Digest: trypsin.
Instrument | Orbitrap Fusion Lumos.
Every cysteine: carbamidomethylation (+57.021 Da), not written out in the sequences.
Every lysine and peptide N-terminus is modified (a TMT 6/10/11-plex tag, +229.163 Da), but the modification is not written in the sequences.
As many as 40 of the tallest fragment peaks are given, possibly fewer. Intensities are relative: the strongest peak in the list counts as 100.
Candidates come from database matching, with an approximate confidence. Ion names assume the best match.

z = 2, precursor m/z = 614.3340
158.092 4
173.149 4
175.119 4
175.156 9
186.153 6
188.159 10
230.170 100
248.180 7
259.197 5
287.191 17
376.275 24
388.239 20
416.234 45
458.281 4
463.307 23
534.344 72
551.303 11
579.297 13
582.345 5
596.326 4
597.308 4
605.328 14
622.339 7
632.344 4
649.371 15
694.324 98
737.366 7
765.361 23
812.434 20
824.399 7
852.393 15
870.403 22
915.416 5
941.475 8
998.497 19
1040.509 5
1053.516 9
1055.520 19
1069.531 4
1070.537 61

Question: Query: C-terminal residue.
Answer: K = lysine.

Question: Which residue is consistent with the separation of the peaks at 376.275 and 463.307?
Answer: The separation is 87.032, consistent with serine (S) at residue mass 87.032.

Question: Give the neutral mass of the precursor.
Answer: That works out to 1226.653 Da: (m/z − 1.00728) × 2.

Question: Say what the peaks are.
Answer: 376.28 is y1 | 463.31 is y2 | 534.34 is y3 | 649.37 is y4 | 812.43 is y5 | 941.48 is y6 | 287.19 is b1 | 416.23 is b2 | 579.30 is b3 | 694.32 is b4 | 765.36 is b5 | 852.39 is b6 | 632.34 is y4-NH3 | 259.20 is a1 | 388.24 is a2 | 551.30 is a3 | 737.37 is a5 | 824.40 is a6 | 605.33 is prec-H2O++ | 230.17 is intact tag

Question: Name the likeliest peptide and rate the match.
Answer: GEYDASK, probability 0.99

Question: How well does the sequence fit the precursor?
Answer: Taking 614.3347 as the calculated m/z, the error equals -1.2 ppm.

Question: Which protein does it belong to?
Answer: 17S U2 SnRNP complex component HTATSF1 (Htatsf1, Q8BGC0), residues 223 to 229.